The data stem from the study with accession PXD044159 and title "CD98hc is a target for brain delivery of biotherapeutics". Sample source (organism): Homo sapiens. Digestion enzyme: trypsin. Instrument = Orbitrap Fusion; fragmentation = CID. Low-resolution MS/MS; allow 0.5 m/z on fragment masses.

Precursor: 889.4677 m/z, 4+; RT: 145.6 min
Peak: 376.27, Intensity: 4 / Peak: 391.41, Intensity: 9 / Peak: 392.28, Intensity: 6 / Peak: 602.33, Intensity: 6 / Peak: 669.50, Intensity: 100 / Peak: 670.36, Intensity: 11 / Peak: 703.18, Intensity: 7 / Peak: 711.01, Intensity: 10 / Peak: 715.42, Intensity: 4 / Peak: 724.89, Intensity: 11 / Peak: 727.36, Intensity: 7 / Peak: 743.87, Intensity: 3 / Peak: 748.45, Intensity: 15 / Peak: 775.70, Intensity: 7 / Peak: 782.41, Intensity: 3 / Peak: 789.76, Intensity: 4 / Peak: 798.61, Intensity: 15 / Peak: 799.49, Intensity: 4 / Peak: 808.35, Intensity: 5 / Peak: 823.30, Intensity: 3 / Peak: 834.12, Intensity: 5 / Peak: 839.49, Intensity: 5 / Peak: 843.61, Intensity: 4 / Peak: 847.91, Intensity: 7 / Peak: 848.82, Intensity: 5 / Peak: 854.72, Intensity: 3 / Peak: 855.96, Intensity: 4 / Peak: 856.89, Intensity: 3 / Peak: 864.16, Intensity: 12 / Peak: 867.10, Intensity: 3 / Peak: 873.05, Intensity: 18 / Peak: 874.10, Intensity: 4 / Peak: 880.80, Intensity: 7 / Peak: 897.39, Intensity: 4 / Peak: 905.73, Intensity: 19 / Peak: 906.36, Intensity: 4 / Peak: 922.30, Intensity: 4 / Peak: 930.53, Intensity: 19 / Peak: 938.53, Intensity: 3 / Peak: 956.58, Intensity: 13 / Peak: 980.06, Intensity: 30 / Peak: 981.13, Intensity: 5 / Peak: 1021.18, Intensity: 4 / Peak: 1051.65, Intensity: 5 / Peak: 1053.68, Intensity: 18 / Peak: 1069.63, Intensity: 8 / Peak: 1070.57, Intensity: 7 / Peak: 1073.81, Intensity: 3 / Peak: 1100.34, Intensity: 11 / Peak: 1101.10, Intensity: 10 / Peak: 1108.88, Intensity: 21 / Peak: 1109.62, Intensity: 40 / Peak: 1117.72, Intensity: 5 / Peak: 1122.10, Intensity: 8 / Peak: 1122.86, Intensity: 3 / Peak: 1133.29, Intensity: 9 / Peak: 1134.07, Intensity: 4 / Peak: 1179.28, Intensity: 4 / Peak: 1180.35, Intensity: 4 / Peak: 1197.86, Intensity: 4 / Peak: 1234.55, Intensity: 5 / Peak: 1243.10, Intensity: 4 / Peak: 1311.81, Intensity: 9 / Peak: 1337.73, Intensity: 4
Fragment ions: 376.27 is y1+ +K[+229.1629] | 782.41 is y4+ +SYR | 897.39 is y5+ +D | 1337.73 is y9+ | 669.50 is y9++ | 873.05 is y12++ +EYD | 930.53 is y13++ +D | 980.06 is y14++ +V | 1053.68 is y15++ +F | 1122.10 is y16++ +H | 748.45 is y16+++ | 1179.28 is y17++ +N | 1243.10 is y18++ +Q | 602.33 is b4+ | 715.42 is b5+ +I | 843.61 is b6+ +Q | 956.58 is b7+ +L | 1069.63 is b8+ +I | 1197.86 is b9+ +Q | 1311.81 is b10+ +N | 724.89 is b11++ +H | 798.61 is b12++ +F | 905.73 is b14++ +VD | 1108.88 is b17++ +EYD | 938.53 is b7-H2O+ | 1100.34 is b17-H2O++ | 1070.57 is b8+ iso1
Best candidate: [+229.1629]-SALTIQLIQNHFVDEYDPTIEDSYRK[+229.1629] at M+1
Reliability: 0.90
Modified residues: a TMT 6/10/11-plex tag on the N-terminus and a TMT 6/10/11-plex tag on K26
Explained intensity: 61%
Precursor neutral mass: 3553.842 Da (M+1 peak)
Stretches of unproven order: S1-T4, E15-D17, P18-E21, S23-R25